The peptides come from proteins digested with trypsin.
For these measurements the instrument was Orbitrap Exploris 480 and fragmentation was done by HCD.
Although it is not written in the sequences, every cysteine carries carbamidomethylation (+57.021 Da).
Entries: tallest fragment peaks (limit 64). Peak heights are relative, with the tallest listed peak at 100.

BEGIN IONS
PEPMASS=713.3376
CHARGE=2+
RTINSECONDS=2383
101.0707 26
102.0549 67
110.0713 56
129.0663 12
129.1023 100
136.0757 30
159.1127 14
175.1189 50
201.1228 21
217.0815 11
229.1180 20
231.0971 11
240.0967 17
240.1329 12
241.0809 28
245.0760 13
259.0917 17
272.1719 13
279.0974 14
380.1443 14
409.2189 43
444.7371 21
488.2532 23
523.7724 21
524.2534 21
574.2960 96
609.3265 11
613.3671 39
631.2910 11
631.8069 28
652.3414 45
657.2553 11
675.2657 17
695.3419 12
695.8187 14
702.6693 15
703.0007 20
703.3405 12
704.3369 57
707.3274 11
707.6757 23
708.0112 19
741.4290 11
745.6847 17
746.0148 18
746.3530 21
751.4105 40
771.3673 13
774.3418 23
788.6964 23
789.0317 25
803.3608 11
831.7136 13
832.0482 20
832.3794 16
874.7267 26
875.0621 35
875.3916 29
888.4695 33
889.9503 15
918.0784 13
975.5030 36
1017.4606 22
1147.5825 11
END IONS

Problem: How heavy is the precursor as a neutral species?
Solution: Mass (neutral) 1424.661 Da, computed as (m/z − 1.00728) × 2.

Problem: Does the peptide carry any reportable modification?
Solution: No.

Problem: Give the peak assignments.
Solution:
* 175.1189 = y1
* 409.2189 = y3
* 652.3414 = y5
* 751.4105 = y6
* 888.4695 = y7
* 444.7371 = y7 2+
* 975.5030 = y8
* 488.2532 = y8 2+
* 523.7724 = y9 2+
* 1147.5825 = y10
* 574.2960 = y10 2+
* 631.8069 = y11 2+
* 279.0974 = b2
* 380.1443 = b3
* 675.2657 = b6
* 774.3418 = b7
* 1017.4606 = b9
* 657.2553 = b6-H2O
* 704.3369 = p-H2O 2+
* 217.0815 = internal DT
* 110.0713 = imm(H)
* 136.0757 = imm(Y)

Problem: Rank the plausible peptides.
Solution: {"YDTASHVKDYAR": "very high, 99%"}

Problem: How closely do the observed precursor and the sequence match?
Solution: Against the calculated m/z of 713.3415, the error is -5.5 ppm.

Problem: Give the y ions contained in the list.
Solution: y1, y3, y5, y6, y7, y8, y9, y10 and y11.